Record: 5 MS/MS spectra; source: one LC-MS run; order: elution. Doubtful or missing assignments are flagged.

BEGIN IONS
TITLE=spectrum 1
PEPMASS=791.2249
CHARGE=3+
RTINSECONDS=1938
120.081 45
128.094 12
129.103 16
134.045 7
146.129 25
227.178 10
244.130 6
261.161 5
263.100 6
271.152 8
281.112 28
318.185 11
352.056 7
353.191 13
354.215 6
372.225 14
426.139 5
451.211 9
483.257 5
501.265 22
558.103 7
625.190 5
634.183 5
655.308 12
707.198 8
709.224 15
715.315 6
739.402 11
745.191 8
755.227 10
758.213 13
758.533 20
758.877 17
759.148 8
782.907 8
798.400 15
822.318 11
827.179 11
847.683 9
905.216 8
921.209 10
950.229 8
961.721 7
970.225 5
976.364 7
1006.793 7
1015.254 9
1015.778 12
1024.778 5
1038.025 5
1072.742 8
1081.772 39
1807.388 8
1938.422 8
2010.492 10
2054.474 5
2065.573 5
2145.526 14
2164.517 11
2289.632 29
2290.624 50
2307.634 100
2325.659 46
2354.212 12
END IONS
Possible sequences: none found

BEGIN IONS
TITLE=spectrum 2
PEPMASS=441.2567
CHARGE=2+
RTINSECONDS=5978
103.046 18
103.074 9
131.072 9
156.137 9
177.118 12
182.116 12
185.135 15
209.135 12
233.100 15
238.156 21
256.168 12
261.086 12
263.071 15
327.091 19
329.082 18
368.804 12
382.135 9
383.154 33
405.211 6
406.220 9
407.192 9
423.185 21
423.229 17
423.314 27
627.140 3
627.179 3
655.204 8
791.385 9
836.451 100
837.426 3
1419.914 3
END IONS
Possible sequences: not identified

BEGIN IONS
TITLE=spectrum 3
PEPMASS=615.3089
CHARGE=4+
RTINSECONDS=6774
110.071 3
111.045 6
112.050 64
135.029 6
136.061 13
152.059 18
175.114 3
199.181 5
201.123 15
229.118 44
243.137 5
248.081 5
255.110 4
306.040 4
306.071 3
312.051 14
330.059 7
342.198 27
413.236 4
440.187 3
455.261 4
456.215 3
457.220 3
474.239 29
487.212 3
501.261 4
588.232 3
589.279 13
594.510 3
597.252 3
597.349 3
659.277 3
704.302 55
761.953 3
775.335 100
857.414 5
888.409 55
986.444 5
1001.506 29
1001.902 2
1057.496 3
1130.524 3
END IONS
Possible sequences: no peptide assigned

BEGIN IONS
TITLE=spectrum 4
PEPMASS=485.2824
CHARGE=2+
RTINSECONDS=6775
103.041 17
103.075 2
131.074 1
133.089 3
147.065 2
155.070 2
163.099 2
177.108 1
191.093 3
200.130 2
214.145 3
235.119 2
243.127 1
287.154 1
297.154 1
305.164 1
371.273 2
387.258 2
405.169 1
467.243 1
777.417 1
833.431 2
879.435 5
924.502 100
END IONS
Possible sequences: unassigned

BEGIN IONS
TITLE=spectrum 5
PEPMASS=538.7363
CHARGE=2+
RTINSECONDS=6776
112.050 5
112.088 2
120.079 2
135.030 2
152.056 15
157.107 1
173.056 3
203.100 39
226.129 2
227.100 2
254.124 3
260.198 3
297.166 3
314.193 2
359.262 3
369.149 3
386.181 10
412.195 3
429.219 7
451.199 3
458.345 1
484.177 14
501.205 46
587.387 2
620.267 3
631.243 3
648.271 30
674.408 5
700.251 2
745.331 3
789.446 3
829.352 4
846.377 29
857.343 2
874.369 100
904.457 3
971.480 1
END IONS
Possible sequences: not identified

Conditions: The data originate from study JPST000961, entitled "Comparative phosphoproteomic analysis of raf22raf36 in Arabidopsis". organism=Arabidopsis thaliana. Proteins were subjected to digestion with trypsin. Instrument for these spectra: TripleTOF 5600.